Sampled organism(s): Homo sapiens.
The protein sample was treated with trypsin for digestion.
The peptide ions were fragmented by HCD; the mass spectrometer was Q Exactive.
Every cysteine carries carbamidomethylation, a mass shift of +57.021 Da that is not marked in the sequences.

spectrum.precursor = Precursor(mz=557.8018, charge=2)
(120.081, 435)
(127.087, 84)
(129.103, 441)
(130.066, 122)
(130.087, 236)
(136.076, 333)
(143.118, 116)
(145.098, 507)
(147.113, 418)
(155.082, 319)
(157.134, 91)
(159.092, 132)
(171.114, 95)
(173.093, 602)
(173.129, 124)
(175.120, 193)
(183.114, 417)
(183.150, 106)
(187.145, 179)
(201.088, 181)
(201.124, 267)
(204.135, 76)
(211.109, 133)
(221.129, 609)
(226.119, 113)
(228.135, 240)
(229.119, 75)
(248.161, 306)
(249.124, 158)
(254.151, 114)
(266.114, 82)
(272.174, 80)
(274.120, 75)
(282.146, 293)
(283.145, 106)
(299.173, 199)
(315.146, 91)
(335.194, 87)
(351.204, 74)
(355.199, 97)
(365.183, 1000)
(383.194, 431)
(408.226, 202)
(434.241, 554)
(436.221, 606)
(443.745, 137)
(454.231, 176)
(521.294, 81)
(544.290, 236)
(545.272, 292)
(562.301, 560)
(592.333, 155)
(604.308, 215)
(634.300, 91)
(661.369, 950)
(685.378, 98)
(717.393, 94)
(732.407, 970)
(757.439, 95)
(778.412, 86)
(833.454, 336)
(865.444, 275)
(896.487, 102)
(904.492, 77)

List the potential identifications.
[-17.0265]-QVATAVQWTK
Confidence: 0.99

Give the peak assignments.
  129.103 y1-H2O
  130.087 y1-NH3
  143.118 int(VA-CO)
  145.098 int(AT-CO)
  147.113 y1
  155.082 int(AT-H2O)
  159.092 Imm-W
  171.114 int(VA)
  173.093 int(AT)
  183.114 a2
  211.109 b2
  228.135 int(VQ)
  248.161 y2
  254.151 a3
  282.146 b3
  299.173 int(AVQ)
  315.146 int(QW)
  355.199 a4
  365.183 b4-H2O
  383.194 b4
  408.226 y7-H2O++
  434.241 y3
  436.221 b5-H2O
  443.745 y8-H2O++
  454.231 b5
  544.290 y4-H2O
  545.272 y4-NH3
  562.301 y4
  661.369 y5
  732.407 y6
  833.454 y7
  904.492 y8

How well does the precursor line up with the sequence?
A theoretical m/z of 557.7982 puts the error at +6.4 ppm.

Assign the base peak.
That's b4-H2O at m/z 365.183, in other words the first 4 residues (QVAT), charge 1+ after loss of water.

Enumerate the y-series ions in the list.
y1, y2, y3, y4, y5, y6, y7 and y8.

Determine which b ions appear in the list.
b2, b3, b4 and b5.